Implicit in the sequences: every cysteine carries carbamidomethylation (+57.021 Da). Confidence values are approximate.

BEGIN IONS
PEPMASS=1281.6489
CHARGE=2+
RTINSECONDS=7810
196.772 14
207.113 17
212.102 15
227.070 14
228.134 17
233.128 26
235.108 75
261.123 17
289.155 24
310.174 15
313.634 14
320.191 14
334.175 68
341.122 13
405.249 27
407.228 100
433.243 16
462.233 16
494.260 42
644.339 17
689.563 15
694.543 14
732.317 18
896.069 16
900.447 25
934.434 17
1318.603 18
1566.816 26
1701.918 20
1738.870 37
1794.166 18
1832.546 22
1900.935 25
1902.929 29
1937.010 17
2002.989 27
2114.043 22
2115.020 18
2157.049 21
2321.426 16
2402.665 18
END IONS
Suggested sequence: YAVVQTYGDTTHTLIEYLSPYK
Assignment confidence: 90%
Elemental formula: C119H176N26O37
Cleavages seen: 7 of 21
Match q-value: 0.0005
From protein: 4-hydroxyphenylpyruvate dioxygenase (hpda, A0A8C4GVK9)
Species: Dicentrarchus labrax
Observed mass: 2561.283 Da
Peak annotations: a2 207.113; b2 235.108; y2 310.174; b3 334.175; a4 405.249; y3 407.228; b4 433.243; y4 494.260; b6-H2O 644.339; b12-H2O 1318.603; y16 1900.935

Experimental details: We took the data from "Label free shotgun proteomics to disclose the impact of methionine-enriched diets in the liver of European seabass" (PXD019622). The analysed material came from Dicentrarchus labrax. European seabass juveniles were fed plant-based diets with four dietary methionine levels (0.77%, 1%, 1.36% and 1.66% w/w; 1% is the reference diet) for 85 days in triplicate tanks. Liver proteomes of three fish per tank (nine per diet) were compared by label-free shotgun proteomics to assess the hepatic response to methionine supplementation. Experimental condition: material: liver; time: 85 days of feeding. The digestion used trypsin. The mass spectrometer was Q Exactive.